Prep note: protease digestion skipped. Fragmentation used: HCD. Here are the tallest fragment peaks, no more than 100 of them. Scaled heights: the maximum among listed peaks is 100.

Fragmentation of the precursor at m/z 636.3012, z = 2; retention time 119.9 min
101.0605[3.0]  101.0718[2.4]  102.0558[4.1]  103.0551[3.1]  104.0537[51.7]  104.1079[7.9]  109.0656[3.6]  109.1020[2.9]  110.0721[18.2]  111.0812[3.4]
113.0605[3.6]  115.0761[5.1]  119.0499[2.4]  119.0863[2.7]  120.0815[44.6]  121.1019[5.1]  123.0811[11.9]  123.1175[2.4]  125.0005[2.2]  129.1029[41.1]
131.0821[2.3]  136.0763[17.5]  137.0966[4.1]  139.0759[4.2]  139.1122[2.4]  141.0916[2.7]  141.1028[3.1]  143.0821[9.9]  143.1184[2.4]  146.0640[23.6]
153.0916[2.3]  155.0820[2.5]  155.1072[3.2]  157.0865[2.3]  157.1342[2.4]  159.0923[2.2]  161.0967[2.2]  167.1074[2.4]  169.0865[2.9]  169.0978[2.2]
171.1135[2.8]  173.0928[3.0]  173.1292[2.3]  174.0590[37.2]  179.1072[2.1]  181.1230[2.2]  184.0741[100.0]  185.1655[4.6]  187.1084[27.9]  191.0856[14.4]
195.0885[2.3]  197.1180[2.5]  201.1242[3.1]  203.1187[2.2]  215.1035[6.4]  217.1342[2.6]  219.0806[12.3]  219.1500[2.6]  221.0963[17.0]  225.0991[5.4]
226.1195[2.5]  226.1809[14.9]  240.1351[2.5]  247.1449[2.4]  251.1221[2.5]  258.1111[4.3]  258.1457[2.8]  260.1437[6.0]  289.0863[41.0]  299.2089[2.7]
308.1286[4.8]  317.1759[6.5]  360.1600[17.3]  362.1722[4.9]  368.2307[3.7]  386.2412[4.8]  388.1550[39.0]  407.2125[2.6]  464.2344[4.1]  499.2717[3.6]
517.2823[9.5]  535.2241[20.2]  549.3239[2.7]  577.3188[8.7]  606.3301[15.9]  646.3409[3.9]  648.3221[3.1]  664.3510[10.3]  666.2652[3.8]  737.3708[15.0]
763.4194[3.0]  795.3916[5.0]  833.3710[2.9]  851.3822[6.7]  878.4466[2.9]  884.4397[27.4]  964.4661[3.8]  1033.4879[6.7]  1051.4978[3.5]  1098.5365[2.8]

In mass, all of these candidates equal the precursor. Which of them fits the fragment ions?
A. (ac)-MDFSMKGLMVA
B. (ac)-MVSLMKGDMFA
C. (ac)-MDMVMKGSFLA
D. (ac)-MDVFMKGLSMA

D, which is (ac)-MDVFMKGLSMA.

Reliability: 0.99
Marked peaks:
immonium M	104.0537
immonium F	120.0815
internal GL-28	143.1184
a(1)	146.0640
internal GL	171.1135
internal LS-28	173.1292
b(1)	174.0590
internal DV-28	187.1084
internal SM-28	191.0856
internal LS	201.1242
internal DV	215.1035
internal SM	219.0806
internal VF-28	219.1500
y(2)	221.0963
internal GLS-18	240.1351
internal VF	247.1449
internal GLS	258.1457
internal MK	260.1437
b(2)	289.0863
internal KGL	299.2089
y(3)	308.1286
a(3)	360.1600
internal DVF	362.1722
internal KGLS	386.2412
b(3)	388.1550
internal FMK	407.2125
internal FMKG	464.2344
b(4)	535.2241
y(6)	606.3301
b(5)	666.2652
y(7)	737.3708
b(7)-18	833.3710
b(7)	851.3822
y(8)	884.4397
b(8)	964.4661
b(9)-18	1033.4879
b(9)	1051.4978
y(10)	1098.5365